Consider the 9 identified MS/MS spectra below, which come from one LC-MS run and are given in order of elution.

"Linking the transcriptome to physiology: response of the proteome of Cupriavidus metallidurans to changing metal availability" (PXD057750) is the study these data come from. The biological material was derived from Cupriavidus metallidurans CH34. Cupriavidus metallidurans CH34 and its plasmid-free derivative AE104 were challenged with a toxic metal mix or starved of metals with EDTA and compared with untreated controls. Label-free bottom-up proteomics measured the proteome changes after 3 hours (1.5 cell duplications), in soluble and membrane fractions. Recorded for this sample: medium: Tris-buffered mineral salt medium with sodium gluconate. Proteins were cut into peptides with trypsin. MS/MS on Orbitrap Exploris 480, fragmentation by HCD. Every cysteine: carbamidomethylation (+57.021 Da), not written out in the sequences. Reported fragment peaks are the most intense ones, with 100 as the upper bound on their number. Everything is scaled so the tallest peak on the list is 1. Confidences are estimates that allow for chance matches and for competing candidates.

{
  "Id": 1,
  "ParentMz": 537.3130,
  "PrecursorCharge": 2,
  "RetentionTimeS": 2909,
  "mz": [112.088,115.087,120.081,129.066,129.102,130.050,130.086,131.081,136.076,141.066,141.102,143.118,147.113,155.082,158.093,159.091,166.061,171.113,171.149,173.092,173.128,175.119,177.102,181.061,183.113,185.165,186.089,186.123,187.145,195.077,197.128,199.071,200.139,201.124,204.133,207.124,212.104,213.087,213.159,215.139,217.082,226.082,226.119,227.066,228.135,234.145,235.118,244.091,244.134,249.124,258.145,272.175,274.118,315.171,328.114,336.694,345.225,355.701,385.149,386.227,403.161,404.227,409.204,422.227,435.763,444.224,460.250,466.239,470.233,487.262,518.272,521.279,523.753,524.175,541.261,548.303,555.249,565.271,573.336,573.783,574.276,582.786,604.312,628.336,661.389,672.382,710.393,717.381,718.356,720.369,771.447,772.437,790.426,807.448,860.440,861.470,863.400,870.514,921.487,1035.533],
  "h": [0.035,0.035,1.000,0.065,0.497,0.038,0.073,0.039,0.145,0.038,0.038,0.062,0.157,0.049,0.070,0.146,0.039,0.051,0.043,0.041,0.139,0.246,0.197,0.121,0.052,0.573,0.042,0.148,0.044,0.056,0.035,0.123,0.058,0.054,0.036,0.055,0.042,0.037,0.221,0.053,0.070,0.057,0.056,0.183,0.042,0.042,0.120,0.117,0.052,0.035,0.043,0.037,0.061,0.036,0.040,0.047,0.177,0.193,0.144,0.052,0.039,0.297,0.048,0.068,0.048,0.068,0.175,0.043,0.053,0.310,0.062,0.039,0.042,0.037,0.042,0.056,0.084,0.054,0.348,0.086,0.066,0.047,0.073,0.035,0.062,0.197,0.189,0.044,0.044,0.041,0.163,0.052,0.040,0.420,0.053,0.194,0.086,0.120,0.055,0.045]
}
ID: IVAELTNVSK, probability 0.90
Formula: C47H84N12O16; Theoretical neutral mass: 1072.6128 Da; Explained intensity: 19%; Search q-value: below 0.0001
Peak labels: {"y1-18": 129.102, "y1-17": 130.086, "y1": 147.113, "a2": 185.165, "b2": 213.159, "y2": 234.145, "y8-18(2+)": 422.227, "y5": 548.303, "y6": 661.389, "y7": 790.426, "y8": 861.470}
Likely co-fragmented peptide: EDGFENNPHLDAVR/3 at m/z 538.25, with y1 175.119, y3 345.225, y4 460.250, y5 573.336, y6 710.393, y7 807.448, y8 921.487, y9 1035.533

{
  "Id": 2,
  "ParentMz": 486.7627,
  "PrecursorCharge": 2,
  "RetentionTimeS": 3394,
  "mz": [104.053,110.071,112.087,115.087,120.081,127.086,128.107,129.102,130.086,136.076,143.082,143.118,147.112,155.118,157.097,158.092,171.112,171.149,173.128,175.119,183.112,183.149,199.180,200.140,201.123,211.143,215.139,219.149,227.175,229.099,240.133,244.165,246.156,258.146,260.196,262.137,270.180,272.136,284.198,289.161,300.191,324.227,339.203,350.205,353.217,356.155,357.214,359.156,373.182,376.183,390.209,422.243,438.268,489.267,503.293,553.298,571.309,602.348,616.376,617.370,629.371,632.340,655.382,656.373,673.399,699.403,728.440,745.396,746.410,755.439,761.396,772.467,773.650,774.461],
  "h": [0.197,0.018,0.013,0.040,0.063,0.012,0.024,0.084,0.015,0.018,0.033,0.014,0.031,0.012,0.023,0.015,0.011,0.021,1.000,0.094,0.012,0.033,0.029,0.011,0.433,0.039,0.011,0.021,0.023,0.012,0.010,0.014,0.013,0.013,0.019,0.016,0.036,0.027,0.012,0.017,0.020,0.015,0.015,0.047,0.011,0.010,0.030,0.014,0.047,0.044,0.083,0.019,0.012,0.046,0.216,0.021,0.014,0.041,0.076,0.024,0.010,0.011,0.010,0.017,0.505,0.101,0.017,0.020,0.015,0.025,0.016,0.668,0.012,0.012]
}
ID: AAMPLLNDK, probability 0.90
Formula: C42H73N11O13S; Theoretical neutral mass: 971.5110 Da; Explained intensity: 15%; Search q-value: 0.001
Peak labels: {"imm(M)": 104.053, "a2": 115.087, "y1-18": 129.102, "y1-17": 130.086, "b2": 143.082, "y1": 147.112, "y2": 262.137, "y6(2+)": 350.205, "y3-17": 359.156, "y3": 376.183, "y4": 489.267, "y5": 602.348, "y6": 699.403}
Likely co-fragmented peptide: TVVGIITNR/2 at m/z 486.80, with y1 175.119, b2 201.123, y2 289.161, b3 300.191, b4 357.214, y3 390.209, y4 503.293, y5 616.376, y6 673.399, y7 772.467

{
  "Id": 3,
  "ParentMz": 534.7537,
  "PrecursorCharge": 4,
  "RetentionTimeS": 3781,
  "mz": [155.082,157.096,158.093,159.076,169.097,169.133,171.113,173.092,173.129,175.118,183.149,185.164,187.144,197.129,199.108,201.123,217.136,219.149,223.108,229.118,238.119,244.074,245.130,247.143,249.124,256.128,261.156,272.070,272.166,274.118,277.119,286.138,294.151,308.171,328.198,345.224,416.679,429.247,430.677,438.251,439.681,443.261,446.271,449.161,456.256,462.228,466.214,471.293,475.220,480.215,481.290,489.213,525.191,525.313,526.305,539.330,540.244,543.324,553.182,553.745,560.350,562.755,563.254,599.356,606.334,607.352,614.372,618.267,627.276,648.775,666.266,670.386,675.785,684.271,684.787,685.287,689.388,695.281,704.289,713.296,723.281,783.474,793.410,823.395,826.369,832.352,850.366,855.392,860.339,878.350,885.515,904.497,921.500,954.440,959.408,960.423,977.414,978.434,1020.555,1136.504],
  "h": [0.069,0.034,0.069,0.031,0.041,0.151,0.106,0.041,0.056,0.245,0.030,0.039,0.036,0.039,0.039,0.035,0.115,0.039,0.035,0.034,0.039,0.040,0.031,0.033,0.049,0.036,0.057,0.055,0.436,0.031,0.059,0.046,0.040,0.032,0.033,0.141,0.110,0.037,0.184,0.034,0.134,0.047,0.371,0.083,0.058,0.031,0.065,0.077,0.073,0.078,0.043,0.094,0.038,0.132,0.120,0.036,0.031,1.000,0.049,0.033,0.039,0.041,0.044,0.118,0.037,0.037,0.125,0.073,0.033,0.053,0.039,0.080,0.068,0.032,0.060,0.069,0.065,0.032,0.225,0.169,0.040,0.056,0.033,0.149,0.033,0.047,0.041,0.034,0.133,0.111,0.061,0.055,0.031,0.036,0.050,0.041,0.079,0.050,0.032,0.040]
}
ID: ECGSHLGHVFEDGPAPTGLR, probability 0.99
Formula: C91H138N28O30S; Theoretical neutral mass: 2134.9854 Da; Explained intensity: 65%; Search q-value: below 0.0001
Peak labels: {"internal GP": 155.082, "y1-17": 158.093, "internal TG": 159.076, "internal PA": 169.097, "internal LG": 171.113, "y1": 175.118, "internal PT": 199.108, "internal VF-28": 219.149, "internal PTG-18": 238.119, "internal VF": 247.143, "internal FE-28": 249.124, "internal PTG": 256.128, "b2-18": 272.070, "y5(2+)": 272.166, "internal FE": 277.119, "internal HLG": 308.171, "y3-17": 328.198, "y3": 345.224, "y4-17": 429.247, "b8-18(2+)": 430.677, "b8(2+)": 439.681, "y4": 446.271, "b9-18(2+)": 480.215, "b9(2+)": 489.213, "y5-18": 525.313, "y5-17": 526.305, "y5": 543.324, "b5-18": 553.182, "b10-18(2+)": 553.745, "b10(2+)": 562.755, "b10(2+) isotope": 563.254, "y6": 614.372, "b11-18(2+)": 618.267, "b11(2+)": 627.276, "b6-18": 666.266, "b12-18(2+)": 675.785, "b6": 684.271, "b12(2+)": 684.787, "b12(2+) isotope": 685.287, "b13-18(2+)": 704.289, "b13(2+)": 713.296, "b7-18": 723.281, "a8": 850.366, "b8-18": 860.339, "b8": 878.350, "b9-18": 959.408, "b9": 977.414}

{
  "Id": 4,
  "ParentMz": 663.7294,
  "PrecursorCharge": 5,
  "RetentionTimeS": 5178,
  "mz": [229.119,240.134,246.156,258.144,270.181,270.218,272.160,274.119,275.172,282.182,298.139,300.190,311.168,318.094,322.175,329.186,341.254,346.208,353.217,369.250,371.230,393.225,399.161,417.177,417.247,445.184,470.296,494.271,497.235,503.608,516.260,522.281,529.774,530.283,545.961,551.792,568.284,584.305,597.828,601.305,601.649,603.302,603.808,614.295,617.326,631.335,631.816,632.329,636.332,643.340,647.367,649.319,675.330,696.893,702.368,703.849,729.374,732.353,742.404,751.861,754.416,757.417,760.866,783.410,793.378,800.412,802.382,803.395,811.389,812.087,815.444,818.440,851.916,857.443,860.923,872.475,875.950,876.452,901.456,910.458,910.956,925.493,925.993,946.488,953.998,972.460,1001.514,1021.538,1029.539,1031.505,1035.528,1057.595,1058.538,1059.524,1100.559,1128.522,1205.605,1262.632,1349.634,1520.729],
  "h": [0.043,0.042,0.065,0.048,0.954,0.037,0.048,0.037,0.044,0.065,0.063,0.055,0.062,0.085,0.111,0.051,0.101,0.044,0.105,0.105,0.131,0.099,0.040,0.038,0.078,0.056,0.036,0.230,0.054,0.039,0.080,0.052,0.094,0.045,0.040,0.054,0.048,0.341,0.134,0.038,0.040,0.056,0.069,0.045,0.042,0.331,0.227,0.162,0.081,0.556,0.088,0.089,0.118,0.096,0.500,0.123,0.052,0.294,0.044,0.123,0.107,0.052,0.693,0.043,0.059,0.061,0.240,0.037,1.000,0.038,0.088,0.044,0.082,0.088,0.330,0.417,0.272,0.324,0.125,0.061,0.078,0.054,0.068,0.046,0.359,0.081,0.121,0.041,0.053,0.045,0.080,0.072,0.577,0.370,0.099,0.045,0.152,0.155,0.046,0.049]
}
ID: GRPSNHPVIVHVVDGADVGYWSDDVPEAAQK, probability 0.99
Formula: C146H220N42O47; Theoretical neutral mass: 3313.6116 Da; Explained intensity: 27%; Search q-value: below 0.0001
Peak labels: {"y2-17": 258.144, "y2": 275.172, "internal PEA": 298.139, "internal SDD": 318.094, "y6(2+)": 322.175, "y3-17": 329.186, "y3": 346.208, "y4": 417.247, "internal PEAAQ": 497.235, "b15(3+)": 522.281, "b16(3+)": 545.961, "b17(3+)": 584.305, "b11(2+)": 597.828, "y11-18(2+)": 614.295, "b18(3+)": 617.326, "b19(3+)": 636.332, "y6": 643.340, "b12(2+)": 647.367, "b6": 649.319, "b13(2+)": 696.893, "y7": 742.404, "b14(2+)": 754.416, "b16(2+)": 818.440, "y8": 857.443, "b17(2+)": 875.950, "b17(2+) isotope": 876.452, "b18(2+)": 925.493, "b18(2+) isotope": 925.993, "b19(2+)": 953.998, "y9": 972.460, "b20(2+)": 1035.528, "b10": 1057.595, "b29(2+)": 1520.729}
Likely co-fragmented peptide: VAVVTGGGSGFGEGIAHTFAR/3 at m/z 664.01, with y2 246.156, b3 270.181, b4 369.250, y3 393.225, b5 470.296, y4 494.271, y5 631.335, y6 702.368, y8 872.475, y9 1001.514, y10 1058.538, y11 1205.605, y12 1262.632

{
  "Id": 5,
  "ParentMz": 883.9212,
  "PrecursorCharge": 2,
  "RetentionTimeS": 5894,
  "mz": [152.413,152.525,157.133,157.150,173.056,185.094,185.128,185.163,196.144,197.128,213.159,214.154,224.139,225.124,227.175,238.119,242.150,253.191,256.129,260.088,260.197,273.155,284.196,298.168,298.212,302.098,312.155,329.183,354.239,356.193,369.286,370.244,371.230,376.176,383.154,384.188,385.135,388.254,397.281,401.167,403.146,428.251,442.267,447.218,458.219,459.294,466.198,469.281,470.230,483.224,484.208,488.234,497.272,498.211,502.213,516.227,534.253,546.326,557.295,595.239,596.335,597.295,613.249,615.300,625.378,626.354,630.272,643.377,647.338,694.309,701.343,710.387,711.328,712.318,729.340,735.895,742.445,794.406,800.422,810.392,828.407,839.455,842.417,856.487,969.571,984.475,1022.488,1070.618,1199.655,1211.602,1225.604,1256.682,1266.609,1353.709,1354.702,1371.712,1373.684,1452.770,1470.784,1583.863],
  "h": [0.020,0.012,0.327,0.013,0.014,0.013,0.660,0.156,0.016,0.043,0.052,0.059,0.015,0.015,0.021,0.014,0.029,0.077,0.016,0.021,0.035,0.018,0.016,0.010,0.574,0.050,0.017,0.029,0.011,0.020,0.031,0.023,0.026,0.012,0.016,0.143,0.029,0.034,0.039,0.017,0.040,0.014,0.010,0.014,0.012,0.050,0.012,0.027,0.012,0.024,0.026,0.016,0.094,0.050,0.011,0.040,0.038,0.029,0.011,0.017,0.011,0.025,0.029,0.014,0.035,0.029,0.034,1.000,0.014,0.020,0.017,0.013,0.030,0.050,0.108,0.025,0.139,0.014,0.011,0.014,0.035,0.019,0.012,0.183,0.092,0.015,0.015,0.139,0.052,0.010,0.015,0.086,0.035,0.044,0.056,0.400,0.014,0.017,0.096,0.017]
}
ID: QLSGDPFNNFISANDK, probability 0.90
Formula: C77H115N21O27; Theoretical neutral mass: 1765.8271 Da; Explained intensity: 6%; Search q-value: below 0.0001
Peak labels: {"a2": 214.154, "b2-18": 224.139, "b2-17": 225.124, "b2": 242.150, "b3-17": 312.155, "b3": 329.183, "y3": 376.176, "y4": 447.218, "b5-18": 483.224, "b5-17": 484.208, "y5": 534.253, "y6": 647.338, "y13-17(2+)": 711.328, "y7": 794.406, "y9": 1022.488, "y11": 1266.609}

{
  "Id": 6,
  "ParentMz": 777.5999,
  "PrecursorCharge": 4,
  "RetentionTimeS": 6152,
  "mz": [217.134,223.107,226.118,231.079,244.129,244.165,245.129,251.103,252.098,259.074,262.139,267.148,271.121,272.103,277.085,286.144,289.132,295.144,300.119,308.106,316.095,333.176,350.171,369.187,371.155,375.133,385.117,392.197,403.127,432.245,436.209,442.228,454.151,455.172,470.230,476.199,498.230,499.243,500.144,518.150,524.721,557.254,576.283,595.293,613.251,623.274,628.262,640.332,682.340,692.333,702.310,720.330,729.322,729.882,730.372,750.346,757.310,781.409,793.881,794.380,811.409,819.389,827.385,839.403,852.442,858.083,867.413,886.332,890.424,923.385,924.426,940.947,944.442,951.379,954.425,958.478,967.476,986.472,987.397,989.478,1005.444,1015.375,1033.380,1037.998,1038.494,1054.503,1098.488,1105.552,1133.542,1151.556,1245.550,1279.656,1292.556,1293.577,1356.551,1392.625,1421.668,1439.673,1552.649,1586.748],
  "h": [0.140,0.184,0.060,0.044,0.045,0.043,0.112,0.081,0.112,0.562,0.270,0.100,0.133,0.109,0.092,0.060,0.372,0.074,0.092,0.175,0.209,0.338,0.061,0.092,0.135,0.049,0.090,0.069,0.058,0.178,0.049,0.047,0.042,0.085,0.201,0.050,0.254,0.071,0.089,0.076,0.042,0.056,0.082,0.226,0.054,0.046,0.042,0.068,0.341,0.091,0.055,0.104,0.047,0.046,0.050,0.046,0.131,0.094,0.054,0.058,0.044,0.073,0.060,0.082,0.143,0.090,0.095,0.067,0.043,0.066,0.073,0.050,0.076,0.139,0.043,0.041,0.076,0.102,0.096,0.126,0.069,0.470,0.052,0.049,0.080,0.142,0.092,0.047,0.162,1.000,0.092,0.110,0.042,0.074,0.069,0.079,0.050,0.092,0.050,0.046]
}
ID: EM[+15.9949]GSDPDREPPFFFCKPSDAVSYVADK, probability 0.99
Formula: C137H199N33O46S2; Theoretical neutral mass: 3106.3688 Da; Explained intensity: 69%; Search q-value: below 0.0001
Peak labels: {"internal PF-28": 217.134, "internal SY-28": 223.107, "y2-18": 244.129, "internal PF": 245.129, "internal SY": 251.103, "b2-18": 259.074, "y2": 262.139, "internal FF-28": 267.148, "b2": 277.085, "internal CK": 289.132, "internal FF": 295.144, "internal SDP": 300.119, "internal FC": 308.106, "b3-18": 316.095, "y3": 333.176, "internal VSY": 350.171, "internal PDR": 369.187, "internal PSDA": 371.155, "internal PFF": 392.197, "b4-18": 403.127, "y4": 432.245, "internal FFC": 455.172, "internal PDRE": 498.230, "b5-18": 518.150, "internal PSDAVS": 557.254, "y11(2+)": 576.283, "y12(2+)": 640.332, "y6": 682.340, "y18(3+)": 692.333, "y7": 781.409, "y14(2+)": 793.881, "y14(2+) isotope": 794.380, "internal PFFFCK": 827.385, "y8": 852.442, "y22(3+)": 858.083, "y15(2+)": 867.413, "b8-18": 886.332, "y16(2+)": 940.947, "y25(3+)": 944.442, "y9": 967.476, "y17(2+)": 989.478, "b9-18": 1015.375, "b9": 1033.380, "y18(2+)": 1037.998, "y18(2+) isotope": 1038.494, "y10": 1054.503, "y11-18": 1133.542, "y11": 1151.556, "y12": 1279.656, "b12-18": 1356.551, "y13-18": 1421.668, "y13": 1439.673, "y14": 1586.748}

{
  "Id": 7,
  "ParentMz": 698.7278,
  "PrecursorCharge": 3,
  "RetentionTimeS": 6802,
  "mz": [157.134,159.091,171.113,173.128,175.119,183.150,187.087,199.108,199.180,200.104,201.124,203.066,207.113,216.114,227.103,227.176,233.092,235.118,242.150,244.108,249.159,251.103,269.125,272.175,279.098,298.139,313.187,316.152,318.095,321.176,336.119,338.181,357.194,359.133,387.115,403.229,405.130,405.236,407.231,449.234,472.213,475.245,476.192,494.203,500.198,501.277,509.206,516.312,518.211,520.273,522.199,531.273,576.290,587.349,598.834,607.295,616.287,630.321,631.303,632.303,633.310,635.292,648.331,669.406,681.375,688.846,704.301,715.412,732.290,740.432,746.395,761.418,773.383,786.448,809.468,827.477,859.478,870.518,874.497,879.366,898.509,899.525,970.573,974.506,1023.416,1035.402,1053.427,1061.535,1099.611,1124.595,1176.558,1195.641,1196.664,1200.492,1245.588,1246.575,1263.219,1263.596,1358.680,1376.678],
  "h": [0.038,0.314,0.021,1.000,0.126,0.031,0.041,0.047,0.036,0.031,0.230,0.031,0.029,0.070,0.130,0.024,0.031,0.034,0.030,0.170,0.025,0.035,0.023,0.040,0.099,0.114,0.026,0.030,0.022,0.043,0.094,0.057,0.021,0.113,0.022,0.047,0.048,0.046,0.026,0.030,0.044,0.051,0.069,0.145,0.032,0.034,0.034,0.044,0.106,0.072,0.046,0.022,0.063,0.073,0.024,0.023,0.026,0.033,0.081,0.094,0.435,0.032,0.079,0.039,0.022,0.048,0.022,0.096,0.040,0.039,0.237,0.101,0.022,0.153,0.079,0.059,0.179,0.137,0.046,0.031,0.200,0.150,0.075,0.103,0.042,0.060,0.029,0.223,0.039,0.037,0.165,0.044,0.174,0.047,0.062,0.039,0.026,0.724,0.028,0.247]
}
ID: RIGLTAGASAPEALAQAIVER, probability 0.99
Formula: C90H156N28O29; Theoretical neutral mass: 2093.1593 Da; Explained intensity: 19%; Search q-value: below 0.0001
Peak labels: {"y1": 175.119, "y3": 403.229, "b9-18(2+)": 405.236, "y4": 516.312, "y5": 587.349, "y11(2+)": 598.834, "b7": 669.406, "b15-18(2+)": 681.375, "y6": 715.412, "b8": 740.432, "y7": 786.448, "b9-18": 809.468, "b9": 827.477, "a10": 870.518, "b10": 898.509, "y8": 899.525, "y9": 970.573, "y10": 1099.611, "b12": 1124.595, "b13": 1195.641, "y11": 1196.664}

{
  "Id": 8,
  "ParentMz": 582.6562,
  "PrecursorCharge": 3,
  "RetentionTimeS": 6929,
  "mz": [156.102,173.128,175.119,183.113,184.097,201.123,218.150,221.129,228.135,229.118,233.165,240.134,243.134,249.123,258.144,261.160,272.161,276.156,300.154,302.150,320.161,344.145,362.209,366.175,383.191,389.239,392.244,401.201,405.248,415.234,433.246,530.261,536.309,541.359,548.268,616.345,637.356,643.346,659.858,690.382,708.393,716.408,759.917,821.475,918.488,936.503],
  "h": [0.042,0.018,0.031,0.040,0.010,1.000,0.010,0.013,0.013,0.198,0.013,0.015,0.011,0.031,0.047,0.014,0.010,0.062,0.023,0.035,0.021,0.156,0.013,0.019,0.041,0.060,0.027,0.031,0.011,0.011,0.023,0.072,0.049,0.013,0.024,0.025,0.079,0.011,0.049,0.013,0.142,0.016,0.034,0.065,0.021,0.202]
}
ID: GGLSISGLYDLEPLRR, probability 0.90
Formula: C77H128N22O24; Theoretical neutral mass: 1744.9472 Da; Explained intensity: 7%; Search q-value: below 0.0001
Peak labels: {"y1": 175.119, "b3": 228.135, "y6(2+)": 392.244, "y4": 541.359, "y10(2+)": 616.345, "y11(2+)": 659.858, "y12(2+)": 716.408, "y13(2+)": 759.917}
Likely co-fragmented peptide: DIDLATFIEK/2 at m/z 582.81, with b2 229.118, y2 276.156, b3 344.145, y3 389.239, y4 536.309, y5 637.356, y6 708.393, y7 821.475, y8 936.503

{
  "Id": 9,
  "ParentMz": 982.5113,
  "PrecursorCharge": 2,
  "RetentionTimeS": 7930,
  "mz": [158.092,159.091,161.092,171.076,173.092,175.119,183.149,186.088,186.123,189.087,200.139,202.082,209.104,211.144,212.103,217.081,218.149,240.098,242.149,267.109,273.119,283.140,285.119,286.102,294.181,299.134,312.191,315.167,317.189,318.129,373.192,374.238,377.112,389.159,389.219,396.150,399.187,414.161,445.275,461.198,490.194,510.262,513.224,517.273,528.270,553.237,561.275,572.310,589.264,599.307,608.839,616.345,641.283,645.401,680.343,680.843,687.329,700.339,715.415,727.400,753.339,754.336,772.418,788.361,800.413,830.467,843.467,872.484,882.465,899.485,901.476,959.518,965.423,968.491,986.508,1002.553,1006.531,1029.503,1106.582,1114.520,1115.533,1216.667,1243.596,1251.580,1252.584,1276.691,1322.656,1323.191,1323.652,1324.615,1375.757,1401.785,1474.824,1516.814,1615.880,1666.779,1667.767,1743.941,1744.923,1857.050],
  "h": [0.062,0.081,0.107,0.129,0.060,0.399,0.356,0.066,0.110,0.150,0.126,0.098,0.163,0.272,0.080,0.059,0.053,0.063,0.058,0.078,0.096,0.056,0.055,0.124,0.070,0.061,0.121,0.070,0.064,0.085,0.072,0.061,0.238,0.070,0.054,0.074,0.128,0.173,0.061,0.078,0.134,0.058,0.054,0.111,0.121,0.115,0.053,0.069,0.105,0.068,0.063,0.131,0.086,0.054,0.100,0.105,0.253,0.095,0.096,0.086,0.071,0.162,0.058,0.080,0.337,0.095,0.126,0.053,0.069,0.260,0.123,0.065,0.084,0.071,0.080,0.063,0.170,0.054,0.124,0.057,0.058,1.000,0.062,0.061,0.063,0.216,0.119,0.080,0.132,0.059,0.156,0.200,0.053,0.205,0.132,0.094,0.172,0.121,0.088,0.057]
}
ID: TDCLVVGLFEGQSLAGVAK, probability 0.90
Formula: C86H142N22O28S; Theoretical neutral mass: 1963.0085 Da; Explained intensity: 15%; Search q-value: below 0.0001
Peak labels: {"a2": 189.087, "y2-18": 200.139, "b2": 217.081, "y2": 218.149, "y4": 374.238, "b3": 377.112, "y5": 445.275, "b4": 490.194, "b5": 589.264, "y9": 830.467, "y10": 959.518, "y11": 1106.582, "y13": 1276.691, "y14": 1375.757, "y15": 1474.824}